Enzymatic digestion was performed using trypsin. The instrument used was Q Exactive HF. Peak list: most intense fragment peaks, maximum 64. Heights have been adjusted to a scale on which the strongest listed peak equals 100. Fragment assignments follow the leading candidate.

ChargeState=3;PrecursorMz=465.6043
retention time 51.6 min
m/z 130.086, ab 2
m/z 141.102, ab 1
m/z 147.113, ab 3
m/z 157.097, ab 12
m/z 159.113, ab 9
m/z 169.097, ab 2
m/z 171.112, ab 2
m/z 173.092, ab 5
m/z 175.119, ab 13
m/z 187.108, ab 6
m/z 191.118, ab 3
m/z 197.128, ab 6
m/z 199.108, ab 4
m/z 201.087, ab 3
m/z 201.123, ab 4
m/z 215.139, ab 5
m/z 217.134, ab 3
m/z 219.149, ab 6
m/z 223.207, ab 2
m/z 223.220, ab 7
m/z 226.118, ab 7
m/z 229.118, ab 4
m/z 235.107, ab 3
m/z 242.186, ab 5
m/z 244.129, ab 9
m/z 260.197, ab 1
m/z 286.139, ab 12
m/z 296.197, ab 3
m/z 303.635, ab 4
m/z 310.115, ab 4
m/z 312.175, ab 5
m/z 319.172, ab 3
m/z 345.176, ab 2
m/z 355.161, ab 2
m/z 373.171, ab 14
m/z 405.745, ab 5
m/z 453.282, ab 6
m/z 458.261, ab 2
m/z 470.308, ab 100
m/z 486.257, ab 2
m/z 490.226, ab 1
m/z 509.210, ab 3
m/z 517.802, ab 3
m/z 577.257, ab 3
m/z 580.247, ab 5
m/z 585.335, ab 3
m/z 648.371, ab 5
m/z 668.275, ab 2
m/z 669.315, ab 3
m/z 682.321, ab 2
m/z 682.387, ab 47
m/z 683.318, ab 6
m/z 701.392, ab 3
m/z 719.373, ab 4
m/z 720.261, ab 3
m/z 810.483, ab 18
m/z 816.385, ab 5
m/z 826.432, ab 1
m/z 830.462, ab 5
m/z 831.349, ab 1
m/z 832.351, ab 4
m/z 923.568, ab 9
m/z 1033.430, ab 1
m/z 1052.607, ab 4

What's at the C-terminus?
R = arginine.

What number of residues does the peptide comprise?
Residues: 13.

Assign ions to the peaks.
y1+ +R	175.119
y4+ +PVV	470.308
y6+ +PD	682.387
y8+ +IK	923.568
y9+ +E	1052.607
y12++ +SGV	648.371
b2+ +VS	187.108
b3+ +G	244.129
y4-NH3+	453.282
y9-H2O++	517.802
b2-H2O+	169.097
b3-H2O+	226.118
a2+	159.113
int(GV)	157.097
int(PV)	197.128
int(VE-CO)	201.123
int(VE)	229.118
int(IK)	242.186
int(GVE)	286.139
int(PVV)	296.197
int(SGVE)	373.171

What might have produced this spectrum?
VSGVEIKPDPVVR [very high, 99%]